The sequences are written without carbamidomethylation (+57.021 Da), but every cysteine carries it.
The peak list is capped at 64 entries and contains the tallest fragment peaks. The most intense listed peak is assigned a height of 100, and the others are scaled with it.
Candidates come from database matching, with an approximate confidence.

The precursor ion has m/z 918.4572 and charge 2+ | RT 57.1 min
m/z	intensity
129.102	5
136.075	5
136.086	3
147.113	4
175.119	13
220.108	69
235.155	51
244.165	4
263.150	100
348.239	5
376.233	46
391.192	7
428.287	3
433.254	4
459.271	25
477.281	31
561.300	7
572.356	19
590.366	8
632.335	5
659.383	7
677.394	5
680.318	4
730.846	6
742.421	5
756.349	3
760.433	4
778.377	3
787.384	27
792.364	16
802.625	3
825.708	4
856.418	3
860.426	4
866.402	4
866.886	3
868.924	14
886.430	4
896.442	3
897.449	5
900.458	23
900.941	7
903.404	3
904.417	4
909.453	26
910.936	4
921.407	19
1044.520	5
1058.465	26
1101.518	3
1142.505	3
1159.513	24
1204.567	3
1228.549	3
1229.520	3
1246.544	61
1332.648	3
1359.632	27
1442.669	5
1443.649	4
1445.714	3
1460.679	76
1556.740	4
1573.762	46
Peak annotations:
y(1): 175.119
y(3): 391.192
y(5): 561.300
y(6): 632.335
y(7): 792.364
y(8): 921.407
y(9): 1058.465
y(10): 1159.513
y(11): 1246.544
y(12): 1359.632
y(12)^2+: 680.318
y(13): 1460.679
y(13)^2+: 730.846
y(14): 1573.762
y(14)^2+: 787.384
b(2): 263.150
b(3): 376.233
b(4): 477.281
b(5): 590.366
b(6): 677.394
b(10): 1204.567
b(13): 1445.714
y(8)-18: 903.404
y(11)-17: 1229.520
y(13)-18: 1442.669
y(13)-17: 1443.649
y(14)-17: 1556.740
y(14)-18^2+: 778.377
b(4)-18: 459.271
b(5)-18: 572.356
b(6)-18: 659.383
b(7)-18: 760.433
a(2): 235.155
a(3): 348.239
p-18^2+: 909.453
Proposed sequence: [+26.0157]-VHITLSTHECAGLSER (80%)
Precursor neutral mass: 1834.900 Da

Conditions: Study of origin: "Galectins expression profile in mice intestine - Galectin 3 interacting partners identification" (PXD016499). Sample species: Mus musculus. Jejunum enterocyte lysates (Triton X-100/NP40); lactose-agarose pull-down with on-bead trypsin/LysC digestion, or Gal3-His Ni-NTA pull-down, SDS-PAGE band, in-gel digestion, StageTip desalting; nanoLC-MS/MS on Q Exactive HF-X or Orbitrap Fusion. Sample conditions: strain: C57BL/6; material: jejunum enterocytes. Proteins were subjected to digestion with trypsin. Fragmentation | HCD.